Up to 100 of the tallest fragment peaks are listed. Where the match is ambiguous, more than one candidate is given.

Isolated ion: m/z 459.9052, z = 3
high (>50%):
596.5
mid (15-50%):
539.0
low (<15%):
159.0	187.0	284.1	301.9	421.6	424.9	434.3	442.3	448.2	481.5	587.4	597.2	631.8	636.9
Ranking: {"DADDIFVGEIRK": 0.90}
PTMs: none
Molecular formula: C60H96N16O21
Monoisotopic mass: 1376.6936 Da
Precursor neutral mass: 1376.694 Da
Residues whose order the peaks leave open: D1-A2, F6-K12
Labelled peaks: 424.9 y7^2, 481.5 y8^2 +I, 539.0 y9^2 +D, 596.5 y10^2 +D, 187.0 b2 +DA, 159.0 a2

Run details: Sample details: run type: fraction series; organism: Methanosaeta and Candidatus Velamenicoccus archaeovorus (enrichment culture); material: cells; medium: methanogenic medium with limonene as carbon source; extract: 10 000 S pellet (10kS cells); fraction: gel slice 01. The protease used was trypsin. For these measurements the instrument was LTQ Orbitrap Velos and fragmentation was done by CID. Fragments were measured at unit resolution, so match them within 0.5 m/z.